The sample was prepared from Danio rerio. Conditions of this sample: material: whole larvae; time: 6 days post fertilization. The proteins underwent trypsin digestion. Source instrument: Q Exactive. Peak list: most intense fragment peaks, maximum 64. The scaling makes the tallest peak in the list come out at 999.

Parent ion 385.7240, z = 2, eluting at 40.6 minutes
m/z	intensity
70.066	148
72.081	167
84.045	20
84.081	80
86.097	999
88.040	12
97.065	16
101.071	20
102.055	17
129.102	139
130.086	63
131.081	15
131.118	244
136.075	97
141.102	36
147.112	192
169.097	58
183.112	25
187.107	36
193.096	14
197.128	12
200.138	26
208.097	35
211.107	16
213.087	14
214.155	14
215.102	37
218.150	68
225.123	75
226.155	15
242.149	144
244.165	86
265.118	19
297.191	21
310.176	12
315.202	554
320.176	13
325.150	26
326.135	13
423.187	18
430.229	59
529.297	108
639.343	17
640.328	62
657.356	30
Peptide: LQVDPAK
Certainty: confident, 99%
Calculated mass: 769.4334 Da
Error: +0.1 ppm
Share of listed intensity explained: 82%
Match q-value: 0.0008
Measured neutral mass: 769.433 Da
Stretches of unproven order: none
Fragment ions:
86.097  imm. L/I
315.202  y3
147.112  y1
72.081  imm. V
70.066  imm. P
242.149  b2
129.102  y1-H2O
529.297  y5
84.081  imm. K-NH3
225.123  b2-NH3
218.150  y2
130.086  y1-NH3
640.328  y6-NH3
430.229  y4
169.097  internal PA
215.102  internal VD
187.107  internal VD-CO
141.102  internal PA-CO
657.356  y6
200.138  y2-H2O
297.191  y3-H2O
101.071  imm. Q
84.045  imm. Q-NH3
639.343  y6-H2O
214.155  a2
213.087  internal DP
320.176  y6-H2O^2
88.040  imm. D